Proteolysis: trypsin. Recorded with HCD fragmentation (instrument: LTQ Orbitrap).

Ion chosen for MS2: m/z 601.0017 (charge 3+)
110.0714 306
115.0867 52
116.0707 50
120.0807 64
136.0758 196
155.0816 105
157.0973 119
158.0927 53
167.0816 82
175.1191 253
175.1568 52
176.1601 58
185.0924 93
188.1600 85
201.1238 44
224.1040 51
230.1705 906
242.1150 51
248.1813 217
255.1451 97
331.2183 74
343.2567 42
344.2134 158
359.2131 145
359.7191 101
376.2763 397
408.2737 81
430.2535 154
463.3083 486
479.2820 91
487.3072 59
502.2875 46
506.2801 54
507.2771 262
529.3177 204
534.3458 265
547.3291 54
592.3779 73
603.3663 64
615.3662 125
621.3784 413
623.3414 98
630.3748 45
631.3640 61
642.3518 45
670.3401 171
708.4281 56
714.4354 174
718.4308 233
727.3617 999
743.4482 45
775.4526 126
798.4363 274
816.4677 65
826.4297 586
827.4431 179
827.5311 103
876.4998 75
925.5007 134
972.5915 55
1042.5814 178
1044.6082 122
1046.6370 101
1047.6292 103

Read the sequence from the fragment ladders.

Converting the precursor at m/z 601.0017 (3+) to neutral mass gives 1799.983 Da.

y ions: C-terminus first, starting mass water plus a proton (19.018):
y1 376.2763: +357.2585 = K(+229.16)
y2 463.3083: +87.0320 = S
y3 534.3458: +71.0375 = A
y4 621.3784: +87.0326 = S
y5 718.4308: +97.0524 = P
y6 775.4526: +57.0218 = G
y7 876.4998: +101.0472 = T
Remaining mass between the last y ion and MH+: 924.49 = an unresolved gap

The b series goes from the N-terminus, and its starting value is a proton (1.007):
b1 344.2134: +343.2061 = N with the terminal +229.16
b2 507.2771: +163.0637 = Y
b3 670.3401: +163.0630 = Y
b4 727.3617: +57.0216 = G
b5 826.4297: +99.0680 = V
b6 925.5007: +99.0710 = V

Match: [+229.1629]-NYYGVVTGPSASK[+229.1629], calculated mass 1799.982 Da.

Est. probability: 0.99
Ion assignments: [(136.0758, "imm(Y)"), (155.0816, "internal-GP"), (157.0973, "internal-GV"), (167.0816, "internal-PS-H2O"), (185.0924, "internal-PS"), (201.1238, "internal-VT"), (224.1040, "internal-GPS-H2O"), (230.1705, "cleaved tag"), (242.1150, "internal-GPS"), (344.2134, "b1"), (359.7191, "y5++"), (376.2763, "y1"), (463.3083, "y2"), (479.2820, "a2"), (507.2771, "b2"), (534.3458, "y3"), (603.3663, "y4-H2O"), (621.3784, "y4"), (642.3518, "a3"), (670.3401, "b3"), (718.4308, "y5"), (727.3617, "b4"), (775.4526, "y6"), (798.4363, "a5"), (826.4297, "b5"), (876.4998, "y7"), (925.5007, "b6")]